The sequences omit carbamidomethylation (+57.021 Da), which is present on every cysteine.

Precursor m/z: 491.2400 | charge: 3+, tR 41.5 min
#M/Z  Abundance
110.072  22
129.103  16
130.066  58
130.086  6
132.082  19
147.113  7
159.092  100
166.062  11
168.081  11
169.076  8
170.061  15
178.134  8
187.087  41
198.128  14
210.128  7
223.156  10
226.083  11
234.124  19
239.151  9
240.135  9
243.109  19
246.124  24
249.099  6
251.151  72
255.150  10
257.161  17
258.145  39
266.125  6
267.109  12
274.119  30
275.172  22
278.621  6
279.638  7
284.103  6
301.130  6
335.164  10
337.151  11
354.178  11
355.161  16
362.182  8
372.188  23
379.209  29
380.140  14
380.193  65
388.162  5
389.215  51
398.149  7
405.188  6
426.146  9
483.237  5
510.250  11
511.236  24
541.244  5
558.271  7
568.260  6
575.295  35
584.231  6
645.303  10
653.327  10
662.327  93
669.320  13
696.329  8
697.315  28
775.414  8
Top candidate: LHQ(deam)MWLSWNQK
Estimated confidence: 85%
Formula: C68H98N18O17S
Mass error: -6.5 ppm
Assignments: 110.072 (H immonium); 129.103 (y1-H2O); 130.086 (y1-NH3); 147.113 (y1); 159.092 (W immonium); 223.156 (a2); 243.109 (int(NQ)); 246.124 (int(SW-CO)); 251.151 (b2); 257.161 (y2-H2O); 258.145 (y2-NH3); 267.109 (int(HQ(deam))); 274.119 (int(SW)); 275.172 (y2); 279.638 (y4-NH3 2+); 301.130 (int(WN)); 362.182 (b3-H2O); 372.188 (y3-NH3); 380.193 (b3); 388.162 (int(SWN)); 389.215 (y3); 398.149 (int(HQ(deam)M)); 483.237 (a4); 511.236 (b4); 558.271 (y4-NH3); 575.295 (y4); 584.231 (int(HQ(deam)MW)); 645.303 (y5-NH3); 662.327 (y5); 669.320 (a5); 697.315 (b5); 775.414 (y6)

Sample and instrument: The sample material stems from Homo sapiens. Enzyme: trypsin. Fragmentation was done with HCD.